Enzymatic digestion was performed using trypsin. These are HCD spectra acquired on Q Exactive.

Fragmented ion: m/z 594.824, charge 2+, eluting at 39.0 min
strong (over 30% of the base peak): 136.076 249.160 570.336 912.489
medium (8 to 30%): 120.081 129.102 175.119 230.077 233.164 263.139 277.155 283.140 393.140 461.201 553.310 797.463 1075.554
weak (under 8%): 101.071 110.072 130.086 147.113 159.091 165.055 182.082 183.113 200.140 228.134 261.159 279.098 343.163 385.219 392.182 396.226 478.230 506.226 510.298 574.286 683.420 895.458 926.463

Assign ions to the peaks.
y5 570.34, imm Y 136.08, y8 912.49, a2 249.16, y7 797.46, y5-NH3 553.31, y9 1075.55, y1 175.12, int. YN(+0.98)N 393.14, int. PAN 283.14, int. N(+0.98)N 230.08, b2 277.16, int. NI-CO 200.14, int. YN(+0.98) 279.10, y6 683.42, b4 506.23, a4 478.23, b3 392.18, y8-NH3 895.46, int. N(+0.98)NI 343.16, int. NIPA 396.23, int. NI 228.13, y3-NH3 385.22

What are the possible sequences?
IYN(+0.98)NIPANLR
Posterior probability: 99%

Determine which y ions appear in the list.
y1, y5, y6, y7, y8 and y9.

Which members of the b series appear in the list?
b2, b3 and b4.

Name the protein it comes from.
ATP-dependent clpX-like chaperone, mitochondrial (CLPX, O76031), residues 201 to 210.

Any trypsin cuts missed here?
No.